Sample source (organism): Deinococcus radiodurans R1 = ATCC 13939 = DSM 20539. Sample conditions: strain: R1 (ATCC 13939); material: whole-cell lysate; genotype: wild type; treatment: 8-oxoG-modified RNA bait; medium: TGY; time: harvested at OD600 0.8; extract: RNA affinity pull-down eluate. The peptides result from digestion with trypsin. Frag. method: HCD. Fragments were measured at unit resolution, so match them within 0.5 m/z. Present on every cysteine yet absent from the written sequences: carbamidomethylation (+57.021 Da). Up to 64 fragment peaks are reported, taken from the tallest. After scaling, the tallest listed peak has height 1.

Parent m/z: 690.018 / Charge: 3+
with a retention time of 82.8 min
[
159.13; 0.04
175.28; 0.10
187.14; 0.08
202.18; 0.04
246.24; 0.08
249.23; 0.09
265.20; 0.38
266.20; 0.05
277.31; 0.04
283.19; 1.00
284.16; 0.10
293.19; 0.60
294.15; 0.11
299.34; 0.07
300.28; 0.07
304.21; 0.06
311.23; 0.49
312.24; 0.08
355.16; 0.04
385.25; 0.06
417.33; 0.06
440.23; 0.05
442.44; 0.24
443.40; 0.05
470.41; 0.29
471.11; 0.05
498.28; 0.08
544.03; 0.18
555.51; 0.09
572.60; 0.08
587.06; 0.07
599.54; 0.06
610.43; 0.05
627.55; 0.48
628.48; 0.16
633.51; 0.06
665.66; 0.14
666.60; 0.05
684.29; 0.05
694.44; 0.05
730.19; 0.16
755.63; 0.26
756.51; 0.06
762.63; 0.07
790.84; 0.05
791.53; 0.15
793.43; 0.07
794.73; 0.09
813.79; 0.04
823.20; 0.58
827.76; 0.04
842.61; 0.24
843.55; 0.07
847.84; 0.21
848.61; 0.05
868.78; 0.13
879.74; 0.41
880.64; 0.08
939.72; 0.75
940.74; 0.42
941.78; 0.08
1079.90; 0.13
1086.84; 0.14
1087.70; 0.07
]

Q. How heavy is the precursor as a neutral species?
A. It comes to 2067.032 Da, via (m/z − 1.00728) × 3.

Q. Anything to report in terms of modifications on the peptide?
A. Yes, it carries oxidation on M10.

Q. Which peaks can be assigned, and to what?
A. y1 +R at 175.28, y2 +E at 304.21, y3 +I at 417.33, y5 +PL at 627.55, y6 +K at 755.63, y7 +L at 868.78, y8 +A at 939.72, y8++ at 470.41, y9 +M[Oxidation] at 1086.84, y9++ at 544.03, y10++ +G at 572.60, y12++ +GE at 665.66, y13++ +E at 730.19, y14++ +E at 794.73, y15++ +G at 823.20, y16++ +L at 879.74, b2 +FY at 311.23, b5 +LGE at 610.43, b2-H2O at 293.19, a2 at 283.19, y5 iso1 at 628.48, y6 iso1 at 756.51, y8 iso1 at 940.74, y9 iso1 at 1087.70

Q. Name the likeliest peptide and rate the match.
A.
1. FYLGEEGEGM[Oxidation]ALKPLIER (confidence 0.99)

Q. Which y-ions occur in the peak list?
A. y1, y2, y3, y5, y6, y7, y8, y9, y10, y12, y13, y14, y15 and y16.

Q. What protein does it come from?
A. DNA topoisomerase 1 (topA, Q9RUL0), residues 636 to 653.

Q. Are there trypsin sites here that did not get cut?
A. No, none.

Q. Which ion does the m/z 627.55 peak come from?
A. The peak at m/z 627.55 comes from y5, that is, the last 5 residues (PLIER), charge 1+.